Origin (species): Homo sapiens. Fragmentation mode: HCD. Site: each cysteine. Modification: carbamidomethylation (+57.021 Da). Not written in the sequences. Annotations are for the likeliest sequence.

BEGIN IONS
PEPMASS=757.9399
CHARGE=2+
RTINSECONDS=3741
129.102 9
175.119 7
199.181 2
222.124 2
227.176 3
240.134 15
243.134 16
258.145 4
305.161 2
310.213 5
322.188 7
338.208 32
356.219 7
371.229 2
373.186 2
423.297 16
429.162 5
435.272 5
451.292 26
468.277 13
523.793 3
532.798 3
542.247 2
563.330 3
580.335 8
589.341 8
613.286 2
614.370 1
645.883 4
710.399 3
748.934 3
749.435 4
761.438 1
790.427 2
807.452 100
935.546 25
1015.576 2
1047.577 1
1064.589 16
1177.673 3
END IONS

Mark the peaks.
175.119 y1 +R; 322.188 y2 +F; 435.272 y3 +I; 563.330 y4 +Q; 710.399 y5 +F; 807.452 y6 +P; 935.546 y7 +K; 468.277 y7^2+; 1064.589 y8 +E; 532.798 y8^2+; 1177.673 y9 +L; 589.341 y9^2+; 645.883 y10^2+ +L; 338.208 b3 +(-17.03)-QLL; 451.292 b4 +L; 580.335 b5 +E; 305.161 y2-NH3; 790.427 y6-NH3; 523.793 y8-H2O^2+; 310.213 a3; 423.297 a4; 748.934 precursor-H2O^2+; 199.181 internal LL-CO; 227.176 internal LL; 240.134 internal EK-H2O; 243.134 internal LE; 258.145 internal EK; 356.219 internal LLE; 371.229 internal LEK; 373.186 internal PFQ; 749.435 precursor-H2O^2+ isotope

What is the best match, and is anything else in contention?
(-17.03)-QLLLEKPFQIFR
Est. probability: 0.99
Alternative assignments: none found

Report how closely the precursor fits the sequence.
Taking 757.9401 as the calculated m/z, the error equals -0.3 ppm.

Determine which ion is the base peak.
At m/z 807.452: y6, corresponding to the last 6 residues (PFQIFR), charge 1+.

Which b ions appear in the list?
b3, b4 and b5.